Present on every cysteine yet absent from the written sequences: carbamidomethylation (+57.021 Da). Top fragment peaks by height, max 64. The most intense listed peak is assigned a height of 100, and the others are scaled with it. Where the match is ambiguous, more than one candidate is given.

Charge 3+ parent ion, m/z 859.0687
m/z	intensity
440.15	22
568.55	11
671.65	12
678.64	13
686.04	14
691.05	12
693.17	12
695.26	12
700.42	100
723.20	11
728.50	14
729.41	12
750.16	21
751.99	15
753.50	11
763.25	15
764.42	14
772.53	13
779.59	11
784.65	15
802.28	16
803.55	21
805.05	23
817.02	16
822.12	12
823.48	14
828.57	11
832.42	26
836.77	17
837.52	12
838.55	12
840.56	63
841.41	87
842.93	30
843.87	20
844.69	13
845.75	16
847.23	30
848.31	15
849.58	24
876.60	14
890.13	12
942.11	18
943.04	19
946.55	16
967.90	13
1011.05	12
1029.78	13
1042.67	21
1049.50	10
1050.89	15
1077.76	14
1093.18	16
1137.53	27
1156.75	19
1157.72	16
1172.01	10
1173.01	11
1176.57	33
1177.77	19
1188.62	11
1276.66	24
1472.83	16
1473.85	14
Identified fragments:
* 763.25 = y7
* 700.42 = y13++
* 750.16 = y14++ +V
* 842.93 = y16++ +GE
* 943.04 = y18++ +LS
* 1137.53 = y21++ +PEY
* 1176.57 = b11
* 805.05 = b15++
First choice: SDVPEYLSGEVPGDYGFDPFGLSK (90%)
Mods: none; Molecular formula: C118H167N25O40; Precursor mass error: +1.6 ppm; Share of listed intensity explained: 22%; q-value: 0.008; Protein match: Chlorophyll a-b binding protein, chloroplastic (KP509_07G016900, A0A8T2UER5); Organism: Ceratopteris richardii; Observed mass: 2574.184 Da; Residues the ladder does not order: S1-V3, P4-Y6, L7-S8, G9-E10, P12-Y15, G16-F17, D18-K24

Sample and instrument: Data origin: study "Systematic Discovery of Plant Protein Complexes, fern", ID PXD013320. Origin (species): Ceratopteris richardii. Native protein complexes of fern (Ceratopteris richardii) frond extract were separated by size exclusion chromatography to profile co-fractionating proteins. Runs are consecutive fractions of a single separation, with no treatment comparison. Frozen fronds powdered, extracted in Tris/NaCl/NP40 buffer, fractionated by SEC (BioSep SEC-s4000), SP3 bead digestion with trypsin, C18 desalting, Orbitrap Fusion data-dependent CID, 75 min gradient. Recorded for this sample: run type: fraction series; material: frond extract; extract: native extract, size exclusion chromatography. Protease used: trypsin. Tandem mass spectra were obtained on Orbitrap Fusion. MS2 resolution: low (0.5 m/z tolerance).